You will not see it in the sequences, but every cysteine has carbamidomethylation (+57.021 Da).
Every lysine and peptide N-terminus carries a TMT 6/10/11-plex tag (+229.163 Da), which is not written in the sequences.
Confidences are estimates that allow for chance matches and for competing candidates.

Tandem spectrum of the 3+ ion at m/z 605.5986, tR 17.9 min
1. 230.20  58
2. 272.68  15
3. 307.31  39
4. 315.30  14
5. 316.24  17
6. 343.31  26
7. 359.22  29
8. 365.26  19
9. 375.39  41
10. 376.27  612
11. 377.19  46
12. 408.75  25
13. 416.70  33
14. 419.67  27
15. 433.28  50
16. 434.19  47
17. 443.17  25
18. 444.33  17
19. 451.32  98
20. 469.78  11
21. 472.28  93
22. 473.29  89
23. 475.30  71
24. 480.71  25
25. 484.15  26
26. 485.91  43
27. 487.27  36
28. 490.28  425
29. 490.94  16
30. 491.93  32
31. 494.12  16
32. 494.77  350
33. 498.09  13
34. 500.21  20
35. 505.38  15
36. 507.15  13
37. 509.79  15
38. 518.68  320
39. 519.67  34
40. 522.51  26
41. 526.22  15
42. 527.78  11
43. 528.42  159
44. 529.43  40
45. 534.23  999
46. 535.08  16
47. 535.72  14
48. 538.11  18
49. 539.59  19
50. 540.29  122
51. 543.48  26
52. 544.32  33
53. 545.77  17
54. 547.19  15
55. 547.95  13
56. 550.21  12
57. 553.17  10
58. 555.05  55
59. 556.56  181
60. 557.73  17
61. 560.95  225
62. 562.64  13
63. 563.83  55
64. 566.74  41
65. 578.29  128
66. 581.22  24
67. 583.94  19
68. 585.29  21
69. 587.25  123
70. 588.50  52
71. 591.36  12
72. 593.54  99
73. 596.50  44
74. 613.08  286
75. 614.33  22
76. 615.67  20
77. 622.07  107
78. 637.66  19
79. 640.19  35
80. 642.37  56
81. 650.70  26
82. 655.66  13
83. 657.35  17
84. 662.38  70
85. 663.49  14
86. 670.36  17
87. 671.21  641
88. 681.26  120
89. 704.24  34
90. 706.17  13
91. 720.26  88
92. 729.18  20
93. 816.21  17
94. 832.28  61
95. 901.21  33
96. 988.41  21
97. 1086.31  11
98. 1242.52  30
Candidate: SEEEQS(ph)SSS(ph)VK
Match confidence: very likely, 85%
Not ruled out: anything else [long shot, 15%]
PTMs: phosphorylation on S6 and phosphorylation on S9
Intensity explained: 38%
Bonds covered: 6 of 10
Protein match: Heterogeneous nuclear ribonucleoproteins C1/C2 (HNRNPC, P07910)
Protein positions: 233-243
Organism: Homo sapiens
Ion assignments:
- y1, 376.27
- y2, 475.30
- y3, 642.37
- y5++, 408.75
- y7++, 556.56
- b4, 704.24
- b5, 832.28
- b5++, 416.70
- b8++, 587.25
- b10++, 720.26
- y3-H3PO4, 544.32
- y6-H3PO4++, 443.17
- b6-H3PO4++, 451.32
- b7-H3PO4, 988.41
- b7-H3PO4++, 494.77
- b8-H2O++, 578.29
- b9-H3PO4, 1242.52
- b9-H3PO4++, 622.07
- b9++ or b10-H3PO4++, 671.21
- y1 iso1, 377.19

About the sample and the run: The material is from Homo sapiens. Sample conditions: strain: HEK293T; material: cells; extract: phosphopeptide enrichment (Fe-NTA); fraction: 1. The proteins were cleaved with trypsin. Note that the data were acquired on Orbitrap Fusion Lumos with CID fragmentation. Fragment tolerance: 0.5 m/z.